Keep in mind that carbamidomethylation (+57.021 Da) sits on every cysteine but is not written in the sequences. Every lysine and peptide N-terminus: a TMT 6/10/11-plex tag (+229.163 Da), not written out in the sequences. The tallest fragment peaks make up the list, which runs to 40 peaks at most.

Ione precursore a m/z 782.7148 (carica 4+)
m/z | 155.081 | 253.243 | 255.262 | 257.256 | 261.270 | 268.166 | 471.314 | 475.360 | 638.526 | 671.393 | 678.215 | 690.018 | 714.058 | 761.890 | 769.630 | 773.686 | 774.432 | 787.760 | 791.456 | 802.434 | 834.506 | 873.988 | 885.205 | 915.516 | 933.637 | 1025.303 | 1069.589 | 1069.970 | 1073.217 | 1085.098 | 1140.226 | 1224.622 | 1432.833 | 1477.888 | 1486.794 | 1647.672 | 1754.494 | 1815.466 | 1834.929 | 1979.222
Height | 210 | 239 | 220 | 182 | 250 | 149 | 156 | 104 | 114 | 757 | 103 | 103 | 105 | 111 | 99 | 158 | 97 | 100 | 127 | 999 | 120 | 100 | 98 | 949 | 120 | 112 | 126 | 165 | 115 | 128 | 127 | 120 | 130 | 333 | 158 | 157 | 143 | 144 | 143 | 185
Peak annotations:
- y(4), 933.637
- y(10), 1477.888
- b(2) +QI, 471.314
- b(4) +AE, 671.393
- b(5) +M, 802.434
- b(6) +L, 915.516
- b(8) +PG, 1069.589
- a(5), 774.432
- internal PG, 155.081
- internal LPG, 268.166
First choice: QIAEMLPGILNQLGAESLSSLKK 90%
Modified residues: only the fixed ones | Monoisotopic mass: 3126.8295 Da | Matched intensity: 48% | Bonds covered: 7 of 22 | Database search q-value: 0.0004 | Protein: Transcription factor BTF3 (MGAL_10B036827, A0A8B6DZY1) | Neutral mass: 3126.830 Da | Residues whose order the peaks leave open: Q1-I2, A3-E4, P7-G8, I9-L13, G14-S19, S20-K23

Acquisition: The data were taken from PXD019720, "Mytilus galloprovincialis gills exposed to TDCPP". Organism(s): Mytilus galloprovincialis. Sample details: run type: fraction series; material: gills; mixed conditions: control, solvent control (acetone) and TDCPP 10 µg/L at 7 and 28 days; extract: high pH reversed-phase peptide fraction; fraction: fraction 8. The proteins were cleaved with trypsin. Analysis was carried out on LTQ Orbitrap Elite.